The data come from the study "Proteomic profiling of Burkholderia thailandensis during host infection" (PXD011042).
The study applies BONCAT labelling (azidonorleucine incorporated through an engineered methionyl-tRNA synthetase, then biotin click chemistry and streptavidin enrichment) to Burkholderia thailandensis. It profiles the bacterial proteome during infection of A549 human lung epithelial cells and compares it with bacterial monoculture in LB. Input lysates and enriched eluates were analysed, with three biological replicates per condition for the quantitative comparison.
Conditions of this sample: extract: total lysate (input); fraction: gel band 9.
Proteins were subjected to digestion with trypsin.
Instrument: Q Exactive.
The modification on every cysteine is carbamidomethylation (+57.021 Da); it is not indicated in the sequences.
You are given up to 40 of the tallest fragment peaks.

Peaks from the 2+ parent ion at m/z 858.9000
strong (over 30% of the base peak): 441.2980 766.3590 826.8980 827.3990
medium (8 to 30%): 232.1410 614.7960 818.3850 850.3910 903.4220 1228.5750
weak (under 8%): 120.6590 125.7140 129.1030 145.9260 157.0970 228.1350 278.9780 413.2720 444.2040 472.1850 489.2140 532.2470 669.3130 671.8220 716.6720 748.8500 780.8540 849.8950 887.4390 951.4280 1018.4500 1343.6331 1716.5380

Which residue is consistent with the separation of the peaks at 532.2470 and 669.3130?
The residue matching the gap of 137.0660 is histidine (H), residue mass 137.0589.

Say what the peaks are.
129.10 [a2], 157.10 [b2], 228.14 [b3], 232.14 [y2], 472.19 [b5-NH3], 489.21 [b5], 532.25 [y6], 614.80 [y12^2+], 669.31 [y7], 671.82 [y13^2+], 748.85 [y15-CH4SO^2+], 766.36 [y8], 780.85 [y15^2+], 826.90 [precursor-CH4SO^2+], 827.40 [precursor-CH4SO^2+ 13C], 849.90 [precursor-H2O^2+], 850.39 [precursor-NH3^2+], 887.44 [b9-CH4SO], 903.42 [y9], 951.43 [b9], 1018.45 [y10], 1228.58 [y12]

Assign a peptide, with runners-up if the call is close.
GVAM[Oxidation]NPIDHPHGGGEGR (confidence 0.99)

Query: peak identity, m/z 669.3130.
The peak at m/z 669.3130 is y7: the last 7 residues (HGGGEGR), charge 1+.

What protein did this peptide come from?
Large ribosomal subunit protein uL2 (rplB, Q2SU30, Burkholderia thailandensis), residues 222 to 238.

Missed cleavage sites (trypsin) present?
None were missed.

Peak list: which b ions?
b2, b3, b5 and b9.